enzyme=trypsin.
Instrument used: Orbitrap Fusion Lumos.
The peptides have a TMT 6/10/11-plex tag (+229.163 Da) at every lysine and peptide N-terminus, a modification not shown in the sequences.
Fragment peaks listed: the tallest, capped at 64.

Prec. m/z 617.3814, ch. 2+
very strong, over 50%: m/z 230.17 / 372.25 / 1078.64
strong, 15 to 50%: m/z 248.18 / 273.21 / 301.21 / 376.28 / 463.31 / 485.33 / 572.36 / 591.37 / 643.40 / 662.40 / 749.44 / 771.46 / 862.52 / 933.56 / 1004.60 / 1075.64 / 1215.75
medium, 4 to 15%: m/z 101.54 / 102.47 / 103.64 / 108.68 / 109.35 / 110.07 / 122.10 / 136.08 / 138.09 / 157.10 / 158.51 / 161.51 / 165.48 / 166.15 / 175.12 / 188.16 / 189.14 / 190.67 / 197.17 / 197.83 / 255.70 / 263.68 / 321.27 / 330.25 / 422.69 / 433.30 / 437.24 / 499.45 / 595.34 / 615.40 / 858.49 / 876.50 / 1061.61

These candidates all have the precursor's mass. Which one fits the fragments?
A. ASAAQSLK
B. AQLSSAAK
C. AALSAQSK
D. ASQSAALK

C, that is, AALSAQSK.

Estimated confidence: secure
Matched peaks: 230.17 = tag ion, 273.21 = a1, 301.21 = b1, 372.25 = b2, 376.28 = y1, 463.31 = y2, 485.33 = b3, 572.36 = b4, 591.37 = y3, 615.40 = a5, 643.40 = b5, 662.40 = y4, 749.44 = y5, 771.46 = b6, 858.49 = b7, 862.52 = y6, 933.56 = y7